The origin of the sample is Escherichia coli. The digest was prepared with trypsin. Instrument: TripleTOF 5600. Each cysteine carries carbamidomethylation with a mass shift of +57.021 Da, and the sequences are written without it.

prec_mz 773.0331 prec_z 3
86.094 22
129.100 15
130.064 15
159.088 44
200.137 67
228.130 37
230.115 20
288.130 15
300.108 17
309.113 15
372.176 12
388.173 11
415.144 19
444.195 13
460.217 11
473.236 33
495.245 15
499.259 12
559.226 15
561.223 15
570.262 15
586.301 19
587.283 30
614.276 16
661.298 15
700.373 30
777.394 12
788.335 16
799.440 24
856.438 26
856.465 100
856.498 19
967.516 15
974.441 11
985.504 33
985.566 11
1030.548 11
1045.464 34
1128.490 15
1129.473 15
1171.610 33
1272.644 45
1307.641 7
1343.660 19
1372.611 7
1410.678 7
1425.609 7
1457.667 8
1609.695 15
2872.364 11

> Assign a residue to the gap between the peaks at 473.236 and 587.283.
Difference 114.047, in line with asparagine (N) (residue mass 114.043).

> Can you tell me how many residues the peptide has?
It contains 19 residues.

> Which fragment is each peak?
473.236 y3; 587.283 y4; 700.373 y5; 799.440 y6; 856.465 y7; 985.504 y8; 586.301 y9++; 1272.644 y10; 1343.660 y11; 559.226 b5; 788.335 b7; 974.441 b8; 1045.464 b9; 570.262 y4-NH3; 1128.490 b10-H2O; 1129.473 b10-NH3; 200.137 a2; 230.115 int. TQ; 86.094 immonium L/I

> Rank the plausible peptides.
NIDTDTQWATWEGVLNYYK
Confidence: 0.99